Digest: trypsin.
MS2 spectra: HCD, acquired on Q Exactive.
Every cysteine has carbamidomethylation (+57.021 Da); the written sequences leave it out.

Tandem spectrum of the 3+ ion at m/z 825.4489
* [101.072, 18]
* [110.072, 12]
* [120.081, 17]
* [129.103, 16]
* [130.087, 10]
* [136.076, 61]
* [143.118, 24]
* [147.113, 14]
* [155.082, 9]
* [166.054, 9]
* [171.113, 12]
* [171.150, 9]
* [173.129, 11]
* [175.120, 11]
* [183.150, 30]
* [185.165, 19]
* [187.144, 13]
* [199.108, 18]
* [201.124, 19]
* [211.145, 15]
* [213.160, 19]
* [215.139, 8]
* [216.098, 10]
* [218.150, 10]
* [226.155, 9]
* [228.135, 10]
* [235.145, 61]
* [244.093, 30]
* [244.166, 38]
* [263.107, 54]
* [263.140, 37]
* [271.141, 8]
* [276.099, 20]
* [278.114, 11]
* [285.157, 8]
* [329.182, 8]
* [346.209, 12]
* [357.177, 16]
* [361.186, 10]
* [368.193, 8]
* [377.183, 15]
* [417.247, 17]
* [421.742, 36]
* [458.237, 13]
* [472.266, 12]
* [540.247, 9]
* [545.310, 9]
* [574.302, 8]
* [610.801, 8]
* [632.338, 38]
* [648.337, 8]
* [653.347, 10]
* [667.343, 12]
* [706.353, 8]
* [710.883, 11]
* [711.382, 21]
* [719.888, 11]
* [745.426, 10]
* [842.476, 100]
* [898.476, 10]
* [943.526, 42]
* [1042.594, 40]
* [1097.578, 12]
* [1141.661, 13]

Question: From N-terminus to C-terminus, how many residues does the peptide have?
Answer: The peptide has 22 residues.

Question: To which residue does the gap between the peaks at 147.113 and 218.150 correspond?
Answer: The step is 71.037; alanine (A) has residue mass 71.037 and matches it.

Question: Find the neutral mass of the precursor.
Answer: The m/z less the proton mass (1.00728), all multiplied by 3, is 2473.325 Da.

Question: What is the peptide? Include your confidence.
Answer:
1. VYNSK[GG]TGIDQLVVTPISQAQAK | 0.99

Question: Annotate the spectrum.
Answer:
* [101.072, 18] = immonium Q
* [110.072, 12] = unknown
* [120.081, 17] = unknown
* [129.103, 16] = y1-H2O
* [130.087, 10] = y1-NH3
* [136.076, 61] = immonium Y
* [143.118, 24] = internal GI-CO
* [147.113, 14] = y1
* [155.082, 9] = unknown
* [166.054, 9] = unknown
* [171.113, 12] = internal GI
* [171.150, 9] = unknown
* [173.129, 11] = unknown
* [175.120, 11] = unknown
* [183.150, 30] = internal PI-CO
* [185.165, 19] = internal LV-CO
* [187.144, 13] = unknown
* [199.108, 18] = internal TP
* [201.124, 19] = y2-NH3
* [211.145, 15] = internal PI
* [213.160, 19] = internal LV
* [215.139, 8] = unknown
* [216.098, 10] = internal SQ
* [218.150, 10] = y2
* [226.155, 9] = unknown
* [228.135, 10] = unknown
* [235.145, 61] = a2
* [244.093, 30] = internal DQ
* [244.166, 38] = unknown
* [263.107, 54] = unknown
* [263.140, 37] = b2
* [271.141, 8] = internal AQA
* [276.099, 20] = unknown
* [278.114, 11] = internal YN
* [285.157, 8] = unknown
* [329.182, 8] = y3-NH3
* [346.209, 12] = y3
* [357.177, 16] = internal IDQ
* [361.186, 10] = unknown
* [368.193, 8] = unknown
* [377.183, 15] = b3
* [417.247, 17] = y4
* [421.742, 36] = y8^2
* [458.237, 13] = unknown
* [472.266, 12] = y9^2
* [540.247, 9] = unknown
* [545.310, 9] = y5
* [574.302, 8] = unknown
* [610.801, 8] = b10^2
* [632.338, 38] = y6
* [648.337, 8] = unknown
* [653.347, 10] = unknown
* [667.343, 12] = b11^2
* [706.353, 8] = b5
* [710.883, 11] = unknown
* [711.382, 21] = unknown
* [719.888, 11] = unknown
* [745.426, 10] = y7
* [842.476, 100] = y8
* [898.476, 10] = unknown
* [943.526, 42] = y9
* [1042.594, 40] = y10
* [1097.578, 12] = unknown
* [1141.661, 13] = y11

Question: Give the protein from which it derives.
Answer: ATP-dependent RNA helicase DHX8 (DHX8, Q14562), residues 864 to 885.

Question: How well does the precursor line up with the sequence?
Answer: We calculate m/z 825.4465, so the error is +2.9 ppm.

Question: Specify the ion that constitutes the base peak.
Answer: Peak m/z 842.476 -> y8: the last 8 residues (PISQAQAK), charge 1+.